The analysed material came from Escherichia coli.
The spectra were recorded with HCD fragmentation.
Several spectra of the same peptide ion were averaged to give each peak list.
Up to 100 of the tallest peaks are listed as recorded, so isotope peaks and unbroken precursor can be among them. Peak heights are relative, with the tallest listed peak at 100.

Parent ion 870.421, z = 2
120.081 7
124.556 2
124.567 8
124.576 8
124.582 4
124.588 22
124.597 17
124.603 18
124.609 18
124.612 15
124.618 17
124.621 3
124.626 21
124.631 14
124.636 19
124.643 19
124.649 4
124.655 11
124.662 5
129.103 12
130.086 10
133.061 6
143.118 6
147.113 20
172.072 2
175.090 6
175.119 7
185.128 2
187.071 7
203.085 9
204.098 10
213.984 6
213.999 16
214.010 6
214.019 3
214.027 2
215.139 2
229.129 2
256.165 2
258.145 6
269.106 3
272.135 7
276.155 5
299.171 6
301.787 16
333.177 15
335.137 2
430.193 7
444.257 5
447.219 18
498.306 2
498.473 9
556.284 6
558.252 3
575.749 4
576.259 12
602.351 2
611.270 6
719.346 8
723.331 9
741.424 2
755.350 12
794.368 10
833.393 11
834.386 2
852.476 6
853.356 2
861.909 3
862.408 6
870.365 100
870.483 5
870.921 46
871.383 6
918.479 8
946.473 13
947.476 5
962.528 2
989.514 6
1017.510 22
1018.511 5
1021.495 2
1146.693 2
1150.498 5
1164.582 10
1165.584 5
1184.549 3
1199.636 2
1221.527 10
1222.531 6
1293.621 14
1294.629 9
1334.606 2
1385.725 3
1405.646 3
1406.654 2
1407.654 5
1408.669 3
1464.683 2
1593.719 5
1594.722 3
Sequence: RDGQVYNIAFENGEK
Certainty: almost certain, 99%
Formula: C75H114N22O26; Theoretical neutral mass: 1738.8275 Da; Matched intensity: 34%; Order taken from the database: R1-D2, G3-V5
Interpreted peaks:
  147.113 y_1
  276.155 y_2
  333.177 y_3
  447.219 y_4
  576.259 y_5
  723.331 y_6
  794.368 y_7
  1021.495 y_9
  1184.549 y_10
  272.135 b_2
  556.284 b_5
  719.346 b_6
  833.393 b_7
  946.473 b_8
  1017.510 b_9
  1164.582 b_10
  1293.621 b_11
  1407.654 b_12
  1464.683 b_13
  1593.719 b_14
  129.103 y_1-H2O
  130.086 y_1-NH3
  258.145 y_2-H2O
  430.193 y_4-NH3
  558.252 y_5-H2O
  918.479 a_8
  989.514 a_9
  861.909 prec-NH3++
  299.171 int. NIA
  120.081 F immonium
  834.386 b_7 isotope
  947.476 b_8 isotope
  1018.511 b_9 isotope
  1165.584 b_10 isotope
  1294.629 b_11 isotope
  1408.669 b_12 isotope
  1594.722 b_14 isotope